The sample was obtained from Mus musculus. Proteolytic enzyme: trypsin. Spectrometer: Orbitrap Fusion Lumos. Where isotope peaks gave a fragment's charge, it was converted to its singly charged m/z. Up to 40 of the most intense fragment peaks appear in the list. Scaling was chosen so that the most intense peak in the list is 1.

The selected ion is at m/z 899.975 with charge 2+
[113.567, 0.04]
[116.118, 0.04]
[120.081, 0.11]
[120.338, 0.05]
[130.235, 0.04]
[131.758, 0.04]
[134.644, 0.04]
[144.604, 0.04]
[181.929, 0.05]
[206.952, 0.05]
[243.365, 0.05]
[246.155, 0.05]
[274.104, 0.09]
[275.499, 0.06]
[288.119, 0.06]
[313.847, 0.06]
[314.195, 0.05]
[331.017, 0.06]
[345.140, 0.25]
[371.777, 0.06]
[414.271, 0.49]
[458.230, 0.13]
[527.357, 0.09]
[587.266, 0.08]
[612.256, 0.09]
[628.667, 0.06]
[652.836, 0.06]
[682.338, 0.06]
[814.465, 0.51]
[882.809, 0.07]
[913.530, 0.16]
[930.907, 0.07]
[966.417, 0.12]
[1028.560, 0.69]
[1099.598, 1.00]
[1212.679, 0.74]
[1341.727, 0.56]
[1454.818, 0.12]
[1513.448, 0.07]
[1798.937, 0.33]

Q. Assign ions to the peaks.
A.
414.271	y4
527.357	y5
814.465	y8
913.530	y9
1028.560	y10
1099.598	y11
1212.679	y12
1341.727	y13
1454.818	y14
274.104	b3
345.140	b4
458.230	b5
587.266	b6
682.338	b7-H2O
1798.937	precursor
288.119	internal SAE

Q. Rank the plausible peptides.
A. SEGALELADVSAELPGLK
Confidence: 0.99
Competing matches: -

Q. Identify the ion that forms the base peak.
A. Peak at m/z 1099.598, assigned y11: the last 11 residues (ADVSAELPGLK), charge 1+.

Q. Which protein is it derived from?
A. RNA cytosine C(5)-methyltransferase NSUN2 (Nsun2, Q1HFZ0), residues 339 to 356.

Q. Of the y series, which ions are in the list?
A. y4, y5, y8, y9, y10, y11, y12, y13 and y14.

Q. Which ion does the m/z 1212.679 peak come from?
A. Identity of m/z 1212.679: y12 - the last 12 residues (LADVSAELPGLK), charge 1+.